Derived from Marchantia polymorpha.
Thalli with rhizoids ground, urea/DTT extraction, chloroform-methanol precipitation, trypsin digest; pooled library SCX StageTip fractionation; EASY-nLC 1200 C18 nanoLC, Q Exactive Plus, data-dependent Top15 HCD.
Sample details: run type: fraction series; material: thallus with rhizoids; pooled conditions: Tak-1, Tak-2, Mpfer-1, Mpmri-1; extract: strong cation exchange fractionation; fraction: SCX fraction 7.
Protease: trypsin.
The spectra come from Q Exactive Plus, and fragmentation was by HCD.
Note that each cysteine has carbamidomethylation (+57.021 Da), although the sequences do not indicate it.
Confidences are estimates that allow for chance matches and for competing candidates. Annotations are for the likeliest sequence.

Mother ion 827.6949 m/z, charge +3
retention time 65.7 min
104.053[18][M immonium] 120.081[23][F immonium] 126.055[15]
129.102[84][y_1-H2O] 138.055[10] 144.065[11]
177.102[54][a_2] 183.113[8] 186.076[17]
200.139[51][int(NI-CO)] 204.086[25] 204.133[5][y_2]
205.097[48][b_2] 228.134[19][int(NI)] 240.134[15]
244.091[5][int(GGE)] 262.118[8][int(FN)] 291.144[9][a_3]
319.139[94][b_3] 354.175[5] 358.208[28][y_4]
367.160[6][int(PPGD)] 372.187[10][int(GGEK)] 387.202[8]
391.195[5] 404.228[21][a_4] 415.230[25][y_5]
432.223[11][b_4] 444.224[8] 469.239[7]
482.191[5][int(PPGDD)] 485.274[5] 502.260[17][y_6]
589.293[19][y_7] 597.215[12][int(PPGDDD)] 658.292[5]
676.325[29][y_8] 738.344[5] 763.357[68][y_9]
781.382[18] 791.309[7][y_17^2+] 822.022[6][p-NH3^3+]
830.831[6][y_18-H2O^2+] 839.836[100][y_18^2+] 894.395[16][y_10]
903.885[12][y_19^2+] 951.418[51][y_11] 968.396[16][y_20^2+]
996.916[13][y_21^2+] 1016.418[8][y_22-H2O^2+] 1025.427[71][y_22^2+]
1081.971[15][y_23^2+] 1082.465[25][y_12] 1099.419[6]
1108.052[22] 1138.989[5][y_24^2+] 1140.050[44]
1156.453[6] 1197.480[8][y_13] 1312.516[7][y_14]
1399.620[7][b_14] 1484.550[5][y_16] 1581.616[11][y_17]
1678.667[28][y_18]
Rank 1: GFNIGGEKPPGDDDMGMSSSSGPGGK
Confidence: near certain, 99%
Mods: none; Monoisotopic mass: 2480.0584 Da; Error: +1.8 ppm; Bonds covered: 21 of 25; From protein: Eukaryotic translation initiation factor 3 subunit G (AXG93_131s1360, A0A176W2J8); Position in protein: 153-178; Observed mass: 2480.063 Da